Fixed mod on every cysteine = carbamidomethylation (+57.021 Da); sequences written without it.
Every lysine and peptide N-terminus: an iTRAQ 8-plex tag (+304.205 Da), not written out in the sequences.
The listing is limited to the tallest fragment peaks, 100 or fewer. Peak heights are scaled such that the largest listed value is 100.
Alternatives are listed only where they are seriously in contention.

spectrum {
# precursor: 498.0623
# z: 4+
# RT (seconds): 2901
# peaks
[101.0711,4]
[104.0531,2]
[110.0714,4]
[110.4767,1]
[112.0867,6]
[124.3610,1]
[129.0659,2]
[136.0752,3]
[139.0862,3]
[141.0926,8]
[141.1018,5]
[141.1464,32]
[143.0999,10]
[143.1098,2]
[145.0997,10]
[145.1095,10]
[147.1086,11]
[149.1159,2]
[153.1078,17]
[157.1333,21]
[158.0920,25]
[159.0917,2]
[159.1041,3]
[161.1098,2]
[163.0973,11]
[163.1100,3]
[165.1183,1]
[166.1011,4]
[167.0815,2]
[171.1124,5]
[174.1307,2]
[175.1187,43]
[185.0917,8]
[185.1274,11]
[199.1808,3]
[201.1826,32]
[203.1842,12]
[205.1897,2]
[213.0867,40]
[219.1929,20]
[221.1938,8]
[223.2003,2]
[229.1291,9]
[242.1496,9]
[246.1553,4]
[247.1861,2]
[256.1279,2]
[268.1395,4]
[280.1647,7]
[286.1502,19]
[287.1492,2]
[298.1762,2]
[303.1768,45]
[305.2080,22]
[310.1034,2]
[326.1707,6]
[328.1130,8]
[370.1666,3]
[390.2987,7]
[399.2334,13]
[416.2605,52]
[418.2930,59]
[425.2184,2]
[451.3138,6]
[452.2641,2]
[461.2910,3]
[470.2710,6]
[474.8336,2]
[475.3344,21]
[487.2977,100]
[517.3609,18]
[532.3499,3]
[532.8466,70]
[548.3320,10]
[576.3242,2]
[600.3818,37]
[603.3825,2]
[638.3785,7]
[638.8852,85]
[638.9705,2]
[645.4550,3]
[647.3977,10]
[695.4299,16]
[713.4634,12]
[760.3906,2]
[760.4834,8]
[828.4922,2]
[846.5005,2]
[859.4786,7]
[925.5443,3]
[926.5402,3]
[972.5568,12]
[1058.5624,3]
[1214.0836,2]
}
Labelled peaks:
101.0711  GA-CO internal
112.0867  immonium R-NH3
129.0659  GA internal
157.1333  LA-CO internal
158.0920  y1-NH3
171.1124  LG internal
175.1187  y1
185.0917  DP-CO internal
185.1274  LA internal
213.0867  DP internal
229.1291  y2-NH3
242.1496  ALG internal
246.1553  y2
286.1502  y3-NH3
303.1768  y3
326.1707  PDL internal
328.1130  DPD internal
390.2987  a1
399.2334  y4-NH3
416.2605  y4
418.2930  b1
470.2710  y5-NH3
475.3344  b3^2+
487.2977  y5
517.3609  b2
532.8466  b4^2+
548.3320  KD internal
600.3818  y6
638.8852  b6^2+
647.3977  VKD internal
695.4299  b7^2+
713.4634  y7
828.4922  y8
925.5443  y9
926.5402  y9 isotope
Best hit: LVKDPDLLALGAR
Confidence: 0.99
Theoretical neutral mass: 1988.2244 Da
From protein: phosphoenolpyruvate carboxylase (PCOR1329_LOCUS59042, A0ABN9VP32)
Measured neutral mass: 1988.220 Da
Residues the ladder does not order: none

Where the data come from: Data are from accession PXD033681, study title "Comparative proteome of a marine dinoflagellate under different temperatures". Sample from Prorocentrum donghaiense. Experimental condition: material: cells; medium: K medium in filtered seawater (30 psu); itraq mix: 19, 22, 25 and 28 °C, two biological replicates each. Digestion was done with trypsin. Precursors were fragmented using HCD; instrument: Q Exactive.